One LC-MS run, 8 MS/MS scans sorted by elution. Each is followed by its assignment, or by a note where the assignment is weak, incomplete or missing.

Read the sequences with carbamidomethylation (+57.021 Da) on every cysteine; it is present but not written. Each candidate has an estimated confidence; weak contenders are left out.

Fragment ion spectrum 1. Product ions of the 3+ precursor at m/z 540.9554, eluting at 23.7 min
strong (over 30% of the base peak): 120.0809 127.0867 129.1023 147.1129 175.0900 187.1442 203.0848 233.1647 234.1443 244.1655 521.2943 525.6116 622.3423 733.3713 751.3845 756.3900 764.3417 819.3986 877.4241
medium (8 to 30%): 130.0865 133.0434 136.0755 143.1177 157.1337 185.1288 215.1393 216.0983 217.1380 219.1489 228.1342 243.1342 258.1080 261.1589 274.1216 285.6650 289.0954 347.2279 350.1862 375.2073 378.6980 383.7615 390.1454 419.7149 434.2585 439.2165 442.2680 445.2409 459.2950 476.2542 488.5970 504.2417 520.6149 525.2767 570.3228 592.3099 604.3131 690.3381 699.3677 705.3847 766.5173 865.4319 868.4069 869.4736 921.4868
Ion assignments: y1 = 147.11, y2 = 234.14, y3 = 347.23, y4 = 434.26, y5 = 521.29, y6 = 622.34, y7 = 751.38, y9 = 921.49, b4 = 442.27, b5 = 570.32, b5++ = 285.67, b6 = 699.37, b6++ = 350.19, b7 = 756.39, b7++ = 378.70, b8 = 869.47, y1-H2O = 129.10, y1-NH3 = 130.09, y7-H2O = 733.37
Suggested sequence: KVDVQEGIETSSISK at M+1 [near certain, 99%]
Protein's organism: Psylliodes chrysocephalus | Precursor neutral mass: 1619.844 Da (M+1 peak)

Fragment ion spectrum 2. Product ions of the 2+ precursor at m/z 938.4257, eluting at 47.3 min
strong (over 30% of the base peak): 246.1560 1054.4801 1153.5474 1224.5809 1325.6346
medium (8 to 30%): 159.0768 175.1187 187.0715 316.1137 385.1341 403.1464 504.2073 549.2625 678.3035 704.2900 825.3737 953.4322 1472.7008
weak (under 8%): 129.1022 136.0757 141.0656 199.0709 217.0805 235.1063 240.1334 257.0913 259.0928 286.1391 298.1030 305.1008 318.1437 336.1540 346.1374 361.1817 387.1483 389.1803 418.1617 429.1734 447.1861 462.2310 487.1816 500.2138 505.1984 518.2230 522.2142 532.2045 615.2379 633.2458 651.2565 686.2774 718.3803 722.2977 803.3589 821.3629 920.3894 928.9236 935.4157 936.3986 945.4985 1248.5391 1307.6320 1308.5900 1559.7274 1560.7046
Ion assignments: y1 = 175.12, y2 = 246.16, y3 = 361.18, y4 = 462.23, y5 = 549.26, y6 = 678.30, y7 = 825.37, y8 = 953.43, y9 = 1054.48, y10 = 1153.55, y11 = 1224.58, y12 = 1325.63, y13 = 1472.70, y14 = 1559.73, b2 = 187.07, b3 = 316.11, b4 = 403.15, b6 = 651.26, b7 = 722.30, b8 = 821.36, y8-H2O = 935.42, y8-NH3 = 936.40, y12-H2O = 1307.63, b3-H2O = 298.10, b4-H2O = 385.13, b5-H2O = 532.20, b6-H2O = 633.25, b7-H2O = 704.29, b8-H2O = 803.36, a2 = 159.08, prec-H2O++ = 928.92, int(ES-H2O) = 199.07, int(ES) = 217.08, int(SF) = 235.11, int(EE) = 259.09, int(SFT-H2O) = 318.14, int(SFT) = 336.15
Suggested sequence: GEESFTAVTQFESTDAR at M+1 [near certain, 99%]
Protein's organism: Psylliodes chrysocephalus | Precursor neutral mass: 1874.837 Da (M+1 peak)

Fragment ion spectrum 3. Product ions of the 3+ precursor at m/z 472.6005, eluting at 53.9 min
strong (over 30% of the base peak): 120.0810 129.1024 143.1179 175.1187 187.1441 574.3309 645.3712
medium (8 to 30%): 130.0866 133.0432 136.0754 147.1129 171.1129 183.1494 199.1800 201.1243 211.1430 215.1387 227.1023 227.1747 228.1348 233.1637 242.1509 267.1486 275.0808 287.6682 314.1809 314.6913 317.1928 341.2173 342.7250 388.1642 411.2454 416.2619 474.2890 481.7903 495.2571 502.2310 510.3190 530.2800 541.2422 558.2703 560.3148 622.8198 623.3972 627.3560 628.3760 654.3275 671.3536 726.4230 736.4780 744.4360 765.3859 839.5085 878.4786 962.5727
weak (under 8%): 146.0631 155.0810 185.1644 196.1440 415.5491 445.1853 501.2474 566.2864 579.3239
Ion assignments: y1 = 175.12, y3 = 317.19, y4 = 416.26, y6 = 574.33, y6++ = 287.67, y7 = 645.37, y8 = 744.44, b2 = 171.11, b4 = 445.19, b5 = 558.27, b6 = 671.35, y7-H2O = 627.36, y7-H2O++ = 314.18, y8-H2O = 726.42, y9-H2O = 839.51, b5-NH3 = 541.24, b6-NH3 = 654.33, a2 = 143.12, int(GVA) = 228.13, int(VAA) = 242.15, int(NIL) = 341.22, int(ICN) = 388.16, int(ICNI) = 501.25, imm. C(cam) = 133.04
Suggested sequence: GICNILVATGVAAR at M+1 [near certain, 99%]
Protein's organism: Psylliodes chrysocephalus | Precursor neutral mass: 1414.780 Da (M+1 peak)

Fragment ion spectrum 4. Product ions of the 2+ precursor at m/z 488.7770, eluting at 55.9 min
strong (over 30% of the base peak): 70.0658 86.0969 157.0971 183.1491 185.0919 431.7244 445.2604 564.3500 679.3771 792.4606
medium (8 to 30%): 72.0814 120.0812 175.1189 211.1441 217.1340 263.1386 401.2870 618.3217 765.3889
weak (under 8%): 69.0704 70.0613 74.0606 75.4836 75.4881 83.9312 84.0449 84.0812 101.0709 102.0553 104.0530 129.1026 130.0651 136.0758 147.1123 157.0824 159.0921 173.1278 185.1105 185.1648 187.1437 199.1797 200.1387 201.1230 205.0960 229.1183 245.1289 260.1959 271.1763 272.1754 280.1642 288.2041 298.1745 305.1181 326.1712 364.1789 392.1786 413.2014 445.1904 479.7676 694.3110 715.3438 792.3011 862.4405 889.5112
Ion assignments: y1 = 175.12, y2 = 288.20, y3 = 401.29, y4 = 564.35, y5 = 679.38, y6 = 792.46, y7 = 889.51, y7++ = 445.26, b2 = 185.09, b3 = 298.17, b4 = 413.20, y2-NH3 = 271.18, b3-H2O = 280.16, a2 = 157.10, prec-H2O++ = 479.77, int(PI-CO) = 183.15, int(ID-CO) = 201.12, int(PI) = 211.14, int(ID) = 229.12, int(PID) = 326.17, int(IDY) = 392.18, imm. P = 70.07, imm. L/I = 86.10, imm. Y = 136.08
Suggested sequence: SPIDYLLR [near certain, 99%]
Precursor mass error: +0.5 ppm | Protein's organism: Psylliodes chrysocephalus | Precursor neutral mass: 975.539 Da | Termini: one end was not made by the enzyme

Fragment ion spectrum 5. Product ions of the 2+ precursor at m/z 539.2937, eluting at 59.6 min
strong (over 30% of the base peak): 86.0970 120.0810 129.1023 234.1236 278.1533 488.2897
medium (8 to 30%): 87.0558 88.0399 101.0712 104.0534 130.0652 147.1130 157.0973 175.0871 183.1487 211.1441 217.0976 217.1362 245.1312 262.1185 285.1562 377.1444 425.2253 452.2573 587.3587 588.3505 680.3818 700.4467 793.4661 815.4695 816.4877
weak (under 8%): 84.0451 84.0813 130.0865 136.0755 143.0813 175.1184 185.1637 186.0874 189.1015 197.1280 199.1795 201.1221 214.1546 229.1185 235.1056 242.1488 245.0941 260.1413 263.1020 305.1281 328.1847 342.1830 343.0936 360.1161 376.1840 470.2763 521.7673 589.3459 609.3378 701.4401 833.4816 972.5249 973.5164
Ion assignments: y1 = 147.11, y2 = 278.15, y4 = 488.29, y5 = 587.36, y6 = 700.45, y7 = 815.47, b2 = 262.12, b3 = 377.14, y1-H2O = 129.10, y1-NH3 = 130.09, y2-H2O = 260.14, y4-H2O = 470.28, b2-NH3 = 245.09, b3-NH3 = 360.12, a1 = 87.06, a2 = 234.12, int(PI-CO) = 183.15, int(VP) = 197.13, int(DL-CO) = 201.12, int(PI) = 211.14, int(IM-CO) = 217.14, int(DL) = 229.12, int(FD-CO) = 235.11, int(IM) = 245.13, int(FD) = 263.10, int(DLV) = 328.18, int(PIM) = 342.18, int(FDL) = 376.18, imm. K-NH3 = 84.08, imm. L/I = 86.10, imm. D = 88.04, imm. M = 104.05, imm. F = 120.08
Suggested sequence: NFDLVPIMK at M+1 [near certain, 99%]
Protein's organism: Psylliodes chrysocephalus | Precursor neutral mass: 1076.573 Da (M+1 peak)

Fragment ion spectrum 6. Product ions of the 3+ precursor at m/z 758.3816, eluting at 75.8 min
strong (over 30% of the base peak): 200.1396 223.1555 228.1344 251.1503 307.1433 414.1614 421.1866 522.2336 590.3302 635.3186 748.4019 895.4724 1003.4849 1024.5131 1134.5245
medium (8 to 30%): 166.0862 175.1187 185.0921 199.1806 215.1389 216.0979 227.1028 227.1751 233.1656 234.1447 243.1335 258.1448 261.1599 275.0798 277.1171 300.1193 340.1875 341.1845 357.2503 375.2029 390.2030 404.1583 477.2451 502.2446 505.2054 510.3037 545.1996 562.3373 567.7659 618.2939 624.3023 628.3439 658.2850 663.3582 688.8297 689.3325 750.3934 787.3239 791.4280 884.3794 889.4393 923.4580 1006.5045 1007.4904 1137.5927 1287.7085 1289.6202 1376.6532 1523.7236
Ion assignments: y2 = 307.14, y3 = 421.19, y4 = 522.23, y5 = 635.32, y6 = 748.40, y7 = 895.47, y8 = 1024.51, y9 = 1137.59, b2 = 251.15, b4 = 477.25, b5 = 590.33, b8 = 889.44, b9 = 1003.48, b9++ = 502.24, b10 = 1134.52, b10++ = 567.77, b11++ = 624.30, b12 = 1376.65, b12++ = 688.83, b13 = 1523.72, y3-NH3 = 404.16, y4-NH3 = 505.21, y5-NH3 = 618.29, y8-H2O = 1006.50, y8-NH3 = 1007.49, a2 = 223.16, a5 = 562.34, int(PS) = 185.09, int(IL-CO) = 199.18, int(LT) = 215.14, int(TN) = 216.10, int(PE) = 227.10, int(IL) = 227.18, int(FI-CO) = 233.17, int(EI) = 243.13, int(FI) = 261.16, int(NC) = 275.08, int(EF) = 277.12, int(PSD) = 300.12, int(LPE) = 340.19, int(IEF) = 390.20, int(PSDN) = 414.16, int(PSDNM) = 545.20, int(PSDNMI) = 658.29, b12++ isotope = 689.33
Suggested sequence: HLPEIPSDNMIEFILTNCK at M+2 [near certain, 99%]
Protein's organism: Psylliodes chrysocephalus | Precursor neutral mass: 2272.123 Da (M+2 peak)

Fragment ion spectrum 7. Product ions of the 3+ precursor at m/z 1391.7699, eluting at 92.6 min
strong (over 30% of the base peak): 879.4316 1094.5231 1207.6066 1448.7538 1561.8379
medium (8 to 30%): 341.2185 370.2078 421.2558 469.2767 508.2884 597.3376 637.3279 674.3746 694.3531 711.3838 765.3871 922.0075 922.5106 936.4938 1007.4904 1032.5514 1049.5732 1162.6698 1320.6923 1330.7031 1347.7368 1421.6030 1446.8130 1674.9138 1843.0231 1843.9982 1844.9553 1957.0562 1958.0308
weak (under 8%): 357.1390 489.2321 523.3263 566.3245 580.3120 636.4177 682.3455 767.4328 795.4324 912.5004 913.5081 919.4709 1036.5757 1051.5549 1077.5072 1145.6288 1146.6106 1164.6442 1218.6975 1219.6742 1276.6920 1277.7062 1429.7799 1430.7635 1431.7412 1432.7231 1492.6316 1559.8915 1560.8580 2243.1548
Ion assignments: y3 = 421.26, y4 = 508.29, y5 = 637.33, y6 = 765.39, y7 = 879.43, y8 = 1007.49, y9 = 1094.52, y10 = 1207.61, y11 = 1320.69, y12 = 1448.75, y13 = 1561.84, y14 = 1674.91, y16 = 1843.02, y16++ = 922.01, y17 = 1957.06, y20 = 2243.15, b3 = 341.22, b4 = 469.28, b5 = 597.34, b6 = 711.38, b8 = 936.49, b9 = 1049.57, b10 = 1162.67, b11 = 1276.69, b12 = 1347.74, b13 = 1446.81, b14 = 1559.89, y9-NH3 = 1077.51, y12-NH3 = 1431.74, y16-NH3++ = 913.51, b5-NH3 = 580.31, b6-NH3 = 694.35, b8-NH3 = 919.47, b9-NH3 = 1032.55, b10-NH3 = 1145.63, b12-NH3 = 1330.70, b13-NH3 = 1429.78, int(IQQ) = 370.21, int(PALLQ) = 523.33, y16++ isotope = 922.51, b11 isotope = 1277.71
Suggested sequence: QVIQQNPQLLNAVLQQIGQTNPALLQLISQNQESFVR at M+2 [very likely, 85%]
Protein's organism: Psylliodes chrysocephalus | Precursor neutral mass: 4172.288 Da (M+2 peak)

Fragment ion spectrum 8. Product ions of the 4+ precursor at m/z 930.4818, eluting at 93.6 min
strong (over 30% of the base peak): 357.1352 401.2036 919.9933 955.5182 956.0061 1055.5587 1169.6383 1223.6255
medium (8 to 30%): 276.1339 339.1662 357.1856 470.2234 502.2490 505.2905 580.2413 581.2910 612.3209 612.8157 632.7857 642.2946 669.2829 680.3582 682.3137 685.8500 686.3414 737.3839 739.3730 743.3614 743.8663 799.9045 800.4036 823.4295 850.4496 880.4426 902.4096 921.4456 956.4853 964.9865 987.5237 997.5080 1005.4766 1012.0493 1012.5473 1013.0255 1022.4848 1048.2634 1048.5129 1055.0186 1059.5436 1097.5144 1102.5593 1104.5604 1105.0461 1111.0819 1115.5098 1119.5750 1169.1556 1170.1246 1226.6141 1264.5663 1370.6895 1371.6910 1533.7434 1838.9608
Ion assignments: y4 = 401.20, y5 = 502.25, y8 = 823.43, y10 = 1059.54, y17 = 1838.96, y17++ = 919.99, y18++ = 955.52, y19++ = 1012.05, y20++ = 1055.56, y21-NH3++ = 1111.08, b3-NH3 = 339.17, b6-NH3 = 669.28, b8-H2O = 902.41, b11-H2O = 1264.57, y19++ isotope = 1012.55
Suggested sequence: QVQSNESFFQSVVQSLAPELQQALHVALHTPPTS at M+1 [toss-up, 60%]
Precursor neutral mass: 3717.898 Da (M+1 peak)

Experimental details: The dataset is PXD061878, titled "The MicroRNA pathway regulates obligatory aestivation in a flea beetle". The sample analysed here came from Psylliodes chrysocephalus. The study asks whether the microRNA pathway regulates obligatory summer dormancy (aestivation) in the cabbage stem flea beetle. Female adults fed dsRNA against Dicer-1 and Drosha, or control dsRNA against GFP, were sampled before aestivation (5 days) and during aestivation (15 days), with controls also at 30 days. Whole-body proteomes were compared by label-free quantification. Conditions of this sample: material: whole body, adult females (pool of 4). Enzyme used for proteolysis: trypsin. The mass spectrometer used was Q Exactive, with HCD as the fragmentation method.